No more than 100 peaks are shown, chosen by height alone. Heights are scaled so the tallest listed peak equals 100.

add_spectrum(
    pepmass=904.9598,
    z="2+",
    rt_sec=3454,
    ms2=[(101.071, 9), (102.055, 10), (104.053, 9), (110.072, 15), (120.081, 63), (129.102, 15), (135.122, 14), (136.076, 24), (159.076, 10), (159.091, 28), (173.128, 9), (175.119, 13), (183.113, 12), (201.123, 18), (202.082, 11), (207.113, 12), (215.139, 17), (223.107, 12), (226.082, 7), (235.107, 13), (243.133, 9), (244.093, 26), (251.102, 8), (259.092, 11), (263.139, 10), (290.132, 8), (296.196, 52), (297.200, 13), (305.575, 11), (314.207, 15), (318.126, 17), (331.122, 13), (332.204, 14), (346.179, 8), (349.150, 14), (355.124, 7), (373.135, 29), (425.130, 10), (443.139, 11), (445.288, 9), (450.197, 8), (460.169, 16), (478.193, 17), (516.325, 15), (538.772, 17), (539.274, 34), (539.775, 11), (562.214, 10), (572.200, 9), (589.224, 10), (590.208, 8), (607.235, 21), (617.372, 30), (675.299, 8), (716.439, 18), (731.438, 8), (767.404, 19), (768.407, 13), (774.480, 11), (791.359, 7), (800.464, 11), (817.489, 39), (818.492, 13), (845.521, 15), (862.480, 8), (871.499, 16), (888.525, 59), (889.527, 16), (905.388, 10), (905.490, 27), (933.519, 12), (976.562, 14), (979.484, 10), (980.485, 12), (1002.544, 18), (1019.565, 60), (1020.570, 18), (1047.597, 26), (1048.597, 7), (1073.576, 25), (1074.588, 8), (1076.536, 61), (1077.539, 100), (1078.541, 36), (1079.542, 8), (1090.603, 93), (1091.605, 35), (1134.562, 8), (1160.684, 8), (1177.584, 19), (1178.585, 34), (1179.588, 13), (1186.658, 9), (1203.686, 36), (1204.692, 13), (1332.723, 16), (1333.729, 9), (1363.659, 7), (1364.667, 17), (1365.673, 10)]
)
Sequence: YSPEEIAMATVTALR[Deamidated]R
Confidence in the match: 70%
Runners-up: YSPEEIAMATVTALRR[Deamidated] - 20%
Localization is not certain.
Protein's organism: Mus musculus
Peak assignments for the leading candidate: 175.119 [y1], 332.204 [y2], 445.288 [y3], 516.325 [y4], 617.372 [y5], 716.439 [y6], 817.489 [y7], 888.525 [y8], 1019.565 [y9], 1090.603 [y10], 1203.686 [y11], 1332.723 [y12], 251.102 [b2], 800.464 [y7-NH3], 871.499 [y8-NH3], 1002.544 [y9-NH3], 1073.576 [y10-NH3], 1186.658 [y11-NH3], 223.107 [a2], 102.055 [Imm-E], 104.053 [Imm-M], 136.076 [Imm-Y], 818.492 [y7 M+1], 889.527 [y8 M+1], 1020.570 [y9 M+1], 1074.588 [y10-NH3 M+1], 1091.605 [y10 M+1], 1204.692 [y11 M+1], 1333.729 [y12 M+1]

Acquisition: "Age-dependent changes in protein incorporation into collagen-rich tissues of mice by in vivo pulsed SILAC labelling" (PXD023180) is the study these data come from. The sample comes from Mus musculus. The peptides result from digestion with trypsin. Fragment ions were generated by HCD.